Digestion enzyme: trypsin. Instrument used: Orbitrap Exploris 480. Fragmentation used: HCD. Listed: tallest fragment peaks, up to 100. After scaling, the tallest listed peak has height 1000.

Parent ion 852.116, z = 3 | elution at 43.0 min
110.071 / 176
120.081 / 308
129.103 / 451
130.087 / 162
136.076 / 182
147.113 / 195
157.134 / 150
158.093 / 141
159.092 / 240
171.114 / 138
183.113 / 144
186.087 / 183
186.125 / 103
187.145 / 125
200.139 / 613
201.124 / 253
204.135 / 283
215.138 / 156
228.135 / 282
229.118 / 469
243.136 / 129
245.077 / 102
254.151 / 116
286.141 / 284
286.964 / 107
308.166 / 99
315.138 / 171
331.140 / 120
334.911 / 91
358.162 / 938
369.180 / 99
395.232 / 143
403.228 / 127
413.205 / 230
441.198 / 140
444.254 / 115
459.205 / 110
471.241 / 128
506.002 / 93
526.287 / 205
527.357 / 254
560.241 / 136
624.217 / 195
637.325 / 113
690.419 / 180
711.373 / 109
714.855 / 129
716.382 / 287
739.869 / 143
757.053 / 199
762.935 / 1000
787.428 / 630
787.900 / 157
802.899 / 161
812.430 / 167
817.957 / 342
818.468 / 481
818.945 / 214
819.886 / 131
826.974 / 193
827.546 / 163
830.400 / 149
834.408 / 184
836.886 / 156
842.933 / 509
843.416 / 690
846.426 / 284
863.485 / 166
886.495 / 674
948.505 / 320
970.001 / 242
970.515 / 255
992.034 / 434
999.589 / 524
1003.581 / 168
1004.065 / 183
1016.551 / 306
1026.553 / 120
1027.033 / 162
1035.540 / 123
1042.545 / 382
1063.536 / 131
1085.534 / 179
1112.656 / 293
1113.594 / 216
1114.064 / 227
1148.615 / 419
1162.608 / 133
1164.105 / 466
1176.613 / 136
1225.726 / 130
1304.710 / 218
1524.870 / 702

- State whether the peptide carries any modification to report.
  No, none.

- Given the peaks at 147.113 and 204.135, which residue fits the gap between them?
  Delta = 57.022; match: glycine (G) (residue mass 57.021).

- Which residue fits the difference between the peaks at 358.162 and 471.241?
  The gap amounts to 113.079; the matching residue is leucine or isoleucine (L/I) at residue mass 113.084.

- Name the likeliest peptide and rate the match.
  LDELTSGWQPSDLIIVAARPGMGK
Match probability: 0.99
Runners-up: none close

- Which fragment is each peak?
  [(129.103, "y1-18"), (130.087, "y1-17"), (147.113, "y1"), (159.092, "imm(W)"), (186.125, "y2-18"), (201.124, "a2"), (204.135, "y2"), (229.118, "b2"), (331.140, "internal SGW"), (358.162, "b3"), (413.205, "internal PSDL"), (471.241, "b4"), (526.287, "internal PSDLI"), (716.382, "y7"), (762.935, "y15(2+)"), (787.428, "y8"), (817.957, "y16-18(2+)"), (826.974, "y16(2+)"), (846.426, "parent-17(3+)"), (886.495, "y9"), (948.505, "y18(2+)"), (992.034, "y19(2+)"), (999.589, "y10"), (1042.545, "y20(2+)"), (1112.656, "y11"), (1225.726, "y12"), (1524.870, "y15")]

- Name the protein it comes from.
  Replicative DNA helicase (Celly_2399, F0RH12, Cellulophaga lytica), residues 214 to 237.

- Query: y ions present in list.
  y1, y2, y7, y8, y9, y10, y11, y12, y15, y16, y18, y19 and y20.

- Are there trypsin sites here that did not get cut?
  Missed sites: 0.